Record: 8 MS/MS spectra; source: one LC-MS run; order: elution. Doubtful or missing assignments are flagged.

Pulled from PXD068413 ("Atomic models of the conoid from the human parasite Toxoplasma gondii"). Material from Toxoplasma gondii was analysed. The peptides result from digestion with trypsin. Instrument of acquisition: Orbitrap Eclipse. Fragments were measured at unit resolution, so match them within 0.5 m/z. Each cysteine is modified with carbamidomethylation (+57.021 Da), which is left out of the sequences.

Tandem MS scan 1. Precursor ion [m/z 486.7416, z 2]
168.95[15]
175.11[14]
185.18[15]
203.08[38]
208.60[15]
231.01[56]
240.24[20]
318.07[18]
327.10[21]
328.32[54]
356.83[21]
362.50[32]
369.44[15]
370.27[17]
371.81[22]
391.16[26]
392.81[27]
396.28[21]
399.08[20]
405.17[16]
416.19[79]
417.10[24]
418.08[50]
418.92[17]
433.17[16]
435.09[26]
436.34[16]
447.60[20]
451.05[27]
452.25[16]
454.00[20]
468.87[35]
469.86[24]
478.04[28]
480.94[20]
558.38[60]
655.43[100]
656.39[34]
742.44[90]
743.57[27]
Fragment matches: [(655.43, "y(7)"), (742.44, "y(8)"), (416.19, "y(4)"), (558.38, "y(6)"), (231.01, "b(2)"), (328.32, "y(7)^2+"), (203.08, "a(2)"), (656.39, "y(7) isotope"), (478.04, "precursor-18^2+"), (743.57, "y(8) isotope"), (417.10, "y(4) isotope"), (371.81, "y(8)^2+"), (318.07, "b(3)"), (436.34, "y(9)^2+"), (175.11, "y(1)")]
Proposed peptides:
#1 TESPAAPGSR [fairly confident]

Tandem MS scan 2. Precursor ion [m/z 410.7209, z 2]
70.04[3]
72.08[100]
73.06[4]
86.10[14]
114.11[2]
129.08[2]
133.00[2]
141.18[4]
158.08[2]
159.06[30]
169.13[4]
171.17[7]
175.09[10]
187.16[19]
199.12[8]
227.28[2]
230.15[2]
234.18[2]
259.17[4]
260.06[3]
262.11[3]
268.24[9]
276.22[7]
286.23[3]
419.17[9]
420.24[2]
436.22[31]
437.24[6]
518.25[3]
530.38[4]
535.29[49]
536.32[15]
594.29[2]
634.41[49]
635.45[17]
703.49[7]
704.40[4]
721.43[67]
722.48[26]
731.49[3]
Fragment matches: [(721.43, "y(6)"), (535.29, "y(4)"), (634.41, "y(5)"), (436.22, "y(3)"), (159.06, "a(2)"), (722.48, "y(6) isotope"), (187.16, "b(2)"), (635.45, "y(5) isotope"), (536.32, "y(4) isotope"), (175.09, "y(1)"), (268.24, "b(3)-18"), (419.17, "y(3)-17"), (276.22, "y(2)"), (703.49, "y(6)-18"), (437.24, "y(3) isotope"), (169.13, "b(2)-18"), (286.23, "b(3)"), (518.25, "y(4)-17"), (158.08, "y(1)-17"), (420.24, "y(3)-17 isotope")]
Proposed peptides:
#1 VSVVCTR [confident]

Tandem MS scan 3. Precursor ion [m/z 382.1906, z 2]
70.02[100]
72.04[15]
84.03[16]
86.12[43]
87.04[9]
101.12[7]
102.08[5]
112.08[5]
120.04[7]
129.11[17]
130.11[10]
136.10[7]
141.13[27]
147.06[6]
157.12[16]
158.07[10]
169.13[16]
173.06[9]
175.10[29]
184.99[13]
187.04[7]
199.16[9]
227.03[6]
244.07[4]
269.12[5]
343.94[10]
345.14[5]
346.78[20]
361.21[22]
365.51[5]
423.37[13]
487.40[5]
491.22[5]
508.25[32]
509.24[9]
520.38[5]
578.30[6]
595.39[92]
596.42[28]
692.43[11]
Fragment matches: [(70.02, "Imm-P"), (595.39, "y(5)"), (508.25, "y(4)"), (175.10, "y(1)"), (596.42, "y(5) isotope"), (141.13, "a(2)"), (361.21, "y(3)"), (346.78, "y(6)^2+"), (157.12, "y(1)-18"), (169.13, "b(2)"), (692.43, "y(6)"), (509.24, "y(4) isotope"), (120.04, "Imm-F"), (578.30, "y(5)-17"), (491.22, "y(4)-17")]
Proposed peptides:
#1 APSFGER [fairly confident]

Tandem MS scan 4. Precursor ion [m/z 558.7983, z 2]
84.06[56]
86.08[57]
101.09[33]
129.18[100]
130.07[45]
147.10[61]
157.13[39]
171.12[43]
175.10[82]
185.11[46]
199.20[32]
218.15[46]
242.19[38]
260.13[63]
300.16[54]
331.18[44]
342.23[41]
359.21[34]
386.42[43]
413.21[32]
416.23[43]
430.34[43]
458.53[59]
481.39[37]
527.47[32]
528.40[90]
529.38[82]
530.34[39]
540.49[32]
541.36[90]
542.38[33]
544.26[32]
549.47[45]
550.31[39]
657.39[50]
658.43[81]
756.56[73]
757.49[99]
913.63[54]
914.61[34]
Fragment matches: none
Proposed peptides: unknown

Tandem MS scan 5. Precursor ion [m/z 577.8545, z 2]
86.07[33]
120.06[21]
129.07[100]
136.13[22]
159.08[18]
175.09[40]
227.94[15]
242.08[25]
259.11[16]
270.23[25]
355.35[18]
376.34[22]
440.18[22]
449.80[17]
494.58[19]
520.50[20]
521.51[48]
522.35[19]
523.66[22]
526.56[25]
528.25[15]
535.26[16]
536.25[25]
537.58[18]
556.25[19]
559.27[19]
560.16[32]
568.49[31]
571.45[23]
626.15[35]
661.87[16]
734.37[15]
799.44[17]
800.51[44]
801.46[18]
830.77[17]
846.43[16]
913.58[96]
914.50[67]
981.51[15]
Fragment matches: [(913.58, "y(8)"), (914.50, "y(8) isotope"), (521.51, "y(9)^2+"), (800.51, "y(7)"), (175.09, "y(1)"), (568.49, "precursor-18^2+"), (242.08, "b(2)"), (270.23, "y(2)-18"), (355.35, "b(3)"), (801.46, "y(7) isotope")]
Proposed peptides:
#1 LKLNAAQQLR [fairly confident]

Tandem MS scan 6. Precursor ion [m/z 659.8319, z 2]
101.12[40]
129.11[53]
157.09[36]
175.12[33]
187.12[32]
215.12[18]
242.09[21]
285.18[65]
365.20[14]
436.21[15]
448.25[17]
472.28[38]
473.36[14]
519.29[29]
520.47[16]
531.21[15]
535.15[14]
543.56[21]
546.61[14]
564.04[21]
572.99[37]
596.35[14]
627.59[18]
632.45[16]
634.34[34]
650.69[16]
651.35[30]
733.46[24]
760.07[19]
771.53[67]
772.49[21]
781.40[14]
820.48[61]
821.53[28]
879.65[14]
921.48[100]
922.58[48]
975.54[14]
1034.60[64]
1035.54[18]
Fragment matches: [(921.48, "y(9)"), (285.18, "b(3)"), (1034.60, "y(10)"), (820.48, "y(8)"), (129.11, "a(2)"), (922.58, "y(9) isotope"), (157.09, "b(2)"), (634.34, "y(6)"), (175.12, "y(1)"), (519.29, "y(5)"), (821.53, "y(8) isotope"), (733.46, "y(7)"), (1035.54, "y(10) isotope"), (448.25, "y(4)"), (650.69, "precursor-18^2+")]
Proposed peptides:
#1 GVQLTSVDAASDR [confident]

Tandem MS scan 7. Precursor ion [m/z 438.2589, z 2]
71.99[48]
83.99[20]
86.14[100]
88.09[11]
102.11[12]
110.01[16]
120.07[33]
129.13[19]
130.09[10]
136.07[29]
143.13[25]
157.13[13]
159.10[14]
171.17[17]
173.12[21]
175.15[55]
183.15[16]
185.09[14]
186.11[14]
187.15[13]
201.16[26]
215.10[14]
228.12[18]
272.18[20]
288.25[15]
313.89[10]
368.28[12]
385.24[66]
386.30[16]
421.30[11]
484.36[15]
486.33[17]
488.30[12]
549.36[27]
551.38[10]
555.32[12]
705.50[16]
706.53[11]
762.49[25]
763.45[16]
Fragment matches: [(175.15, "y(1)"), (71.99, "Imm-V"), (120.07, "Imm-F"), (549.36, "y(5)"), (762.49, "y(8)"), (143.13, "a(2)"), (228.12, "b(3)"), (171.17, "b(2)"), (705.50, "y(7)"), (763.45, "y(8) isotope"), (157.13, "y(1)-18"), (421.30, "y(3)")]
Proposed peptides:
#1 LGGVGAVFR [fairly confident]

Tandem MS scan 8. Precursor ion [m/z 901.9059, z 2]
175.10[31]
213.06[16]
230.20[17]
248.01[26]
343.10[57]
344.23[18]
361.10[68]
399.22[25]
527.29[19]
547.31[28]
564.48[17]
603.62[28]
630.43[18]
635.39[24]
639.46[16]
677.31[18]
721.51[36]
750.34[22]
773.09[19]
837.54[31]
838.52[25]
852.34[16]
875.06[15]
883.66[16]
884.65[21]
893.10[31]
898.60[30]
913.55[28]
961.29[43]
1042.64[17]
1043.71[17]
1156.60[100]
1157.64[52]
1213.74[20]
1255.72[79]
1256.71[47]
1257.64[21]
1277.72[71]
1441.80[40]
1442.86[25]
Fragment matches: none
Proposed peptides: no reliable match